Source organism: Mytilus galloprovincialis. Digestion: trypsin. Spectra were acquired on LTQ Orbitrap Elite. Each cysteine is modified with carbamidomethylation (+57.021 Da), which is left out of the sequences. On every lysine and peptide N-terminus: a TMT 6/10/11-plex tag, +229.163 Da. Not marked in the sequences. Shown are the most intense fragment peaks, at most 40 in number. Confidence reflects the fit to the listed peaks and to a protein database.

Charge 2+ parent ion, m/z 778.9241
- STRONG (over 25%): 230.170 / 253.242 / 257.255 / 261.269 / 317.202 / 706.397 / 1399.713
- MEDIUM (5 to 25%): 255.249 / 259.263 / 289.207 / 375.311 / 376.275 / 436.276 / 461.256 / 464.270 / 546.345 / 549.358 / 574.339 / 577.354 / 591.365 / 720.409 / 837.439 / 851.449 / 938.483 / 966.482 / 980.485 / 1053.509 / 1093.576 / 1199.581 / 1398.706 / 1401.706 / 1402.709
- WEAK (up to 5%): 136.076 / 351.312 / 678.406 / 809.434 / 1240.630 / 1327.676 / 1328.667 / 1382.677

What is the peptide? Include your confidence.
SFLEMESQK
Estimated probability: 0.99
Other contenders: none in contention

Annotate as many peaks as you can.
376.275 y1; 591.365 y3; 720.409 y4; 851.449 y5; 980.485 y6; 1093.576 y7; 317.202 b1; 464.270 b2; 577.354 b3; 706.397 b4; 837.439 b5; 966.482 b6; 1053.509 b7; 574.339 y3-17; 289.207 a1; 436.276 a2; 549.358 a3; 678.406 a4; 938.483 a6; 230.170 intact tag